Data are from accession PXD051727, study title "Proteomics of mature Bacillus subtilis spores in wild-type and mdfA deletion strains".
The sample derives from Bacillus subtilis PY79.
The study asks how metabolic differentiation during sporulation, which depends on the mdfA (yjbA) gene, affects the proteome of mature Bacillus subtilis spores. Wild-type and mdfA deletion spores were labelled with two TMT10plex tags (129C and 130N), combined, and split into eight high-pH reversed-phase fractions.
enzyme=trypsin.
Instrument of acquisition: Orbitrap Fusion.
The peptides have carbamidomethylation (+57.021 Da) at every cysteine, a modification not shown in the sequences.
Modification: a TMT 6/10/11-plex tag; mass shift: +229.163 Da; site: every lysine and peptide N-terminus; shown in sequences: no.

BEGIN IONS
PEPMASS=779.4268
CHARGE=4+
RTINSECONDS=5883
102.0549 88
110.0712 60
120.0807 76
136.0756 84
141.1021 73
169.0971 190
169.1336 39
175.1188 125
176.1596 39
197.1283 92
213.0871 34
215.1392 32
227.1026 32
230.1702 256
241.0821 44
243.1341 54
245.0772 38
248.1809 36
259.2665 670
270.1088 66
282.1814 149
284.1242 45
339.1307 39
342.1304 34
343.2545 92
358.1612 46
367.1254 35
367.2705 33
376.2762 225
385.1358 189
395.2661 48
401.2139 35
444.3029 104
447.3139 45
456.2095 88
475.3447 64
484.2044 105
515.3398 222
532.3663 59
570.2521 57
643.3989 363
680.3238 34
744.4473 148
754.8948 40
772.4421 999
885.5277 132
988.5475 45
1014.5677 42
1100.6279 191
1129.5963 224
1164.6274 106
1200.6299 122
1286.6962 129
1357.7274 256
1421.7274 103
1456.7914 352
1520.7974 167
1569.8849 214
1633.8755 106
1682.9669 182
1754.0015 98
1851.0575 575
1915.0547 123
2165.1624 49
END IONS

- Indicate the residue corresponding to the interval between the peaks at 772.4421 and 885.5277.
  The gap equals 113.0856 and corresponds to leucine or isoleucine (L/I), which has a residue mass of 113.0841.

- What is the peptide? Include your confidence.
  LTAQEIEDAPAIIVAADKQVEM[Oxidation]ER (secure)

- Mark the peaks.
  102.0549 (imm. E), 175.1188 (y1), 230.1702 (intact tag), 282.1814 (internal PAI), 284.1242 (internal DAP), 343.2545 (b1), 358.1612 (internal IED), 395.2661 (internal PAII), 444.3029 (b2), 515.3398 (b3), 643.3989 (b4), 744.4473 (a5), 772.4421 (b5), 885.5277 (b6), 1014.5677 (b7), 1100.6279 (y7-CH4SO), 1129.5963 (b8), 1164.6274 (y7), 1200.6299 (b9), 1286.6962 (y9-CH4SO), 1357.7274 (y10-CH4SO), 1421.7274 (y10), 1456.7914 (y11-CH4SO), 1520.7974 (y11), 1569.8849 (y12-CH4SO), 1633.8755 (y12), 1682.9669 (y13-CH4SO), 1754.0015 (y14-CH4SO), 1851.0575 (y15-CH4SO), 1915.0547 (y15)

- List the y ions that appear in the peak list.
  y1, y7, y10, y11, y12 and y15.

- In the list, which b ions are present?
  b1, b2, b3, b4, b5, b6, b7, b8 and b9.